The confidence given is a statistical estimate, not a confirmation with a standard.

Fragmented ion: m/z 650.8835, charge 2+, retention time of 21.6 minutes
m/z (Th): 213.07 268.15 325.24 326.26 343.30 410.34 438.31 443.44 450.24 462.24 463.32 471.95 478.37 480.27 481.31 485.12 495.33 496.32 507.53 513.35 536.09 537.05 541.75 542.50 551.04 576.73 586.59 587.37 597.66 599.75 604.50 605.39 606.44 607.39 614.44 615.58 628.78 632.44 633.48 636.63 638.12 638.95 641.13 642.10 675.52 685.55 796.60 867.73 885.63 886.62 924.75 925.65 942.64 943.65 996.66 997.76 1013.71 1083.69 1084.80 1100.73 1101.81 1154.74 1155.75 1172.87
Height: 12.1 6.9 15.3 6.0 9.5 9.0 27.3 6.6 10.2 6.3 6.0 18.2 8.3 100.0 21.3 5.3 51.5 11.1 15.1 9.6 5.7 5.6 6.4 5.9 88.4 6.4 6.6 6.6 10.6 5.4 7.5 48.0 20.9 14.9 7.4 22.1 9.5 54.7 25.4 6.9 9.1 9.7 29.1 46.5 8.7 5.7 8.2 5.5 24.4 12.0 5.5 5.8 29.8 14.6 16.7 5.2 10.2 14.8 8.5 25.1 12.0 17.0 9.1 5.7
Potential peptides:
* SISAGPIRTLSAK [99%]
Mods: none | Precursor mass error: +1.1 ppm | Backbone bonds with an ion: 9 of 12 | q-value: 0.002 | Precursor neutral mass: 1299.752 Da | Termini: one end was not made by the enzyme
Assigned peaks: 551.04 (y11^2); 495.33 (b6-H2O); 642.10 (precursor-H2O^2); 942.64 (y9); 1100.73 (y11); 885.63 (y8); 471.95 (y9^2); 1154.74 (b12); 996.66 (b10); 507.53 (y10^2); 1083.69 (b11); 943.65 (y9 13C); 886.62 (y8 13C); 1101.81 (y11 13C); 496.32 (b6-H2O 13C); 1013.71 (y10); 513.35 (b6); 1155.75 (b12 13C); 675.52 (y6); 1084.80 (b11 13C); 443.44 (y8^2); 925.65 (y9-NH3); 867.73 (y8-H2O); 924.75 (y9-H2O); 997.76 (b10 13C)

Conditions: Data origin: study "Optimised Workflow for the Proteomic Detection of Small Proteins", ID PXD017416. Species sampled: Bacillus subtilis subsp. subtilis str. 168. The proteins underwent trypsin digestion. Fragmentation = CID. Fragment masses are of low resolution, good to about 0.5 m/z.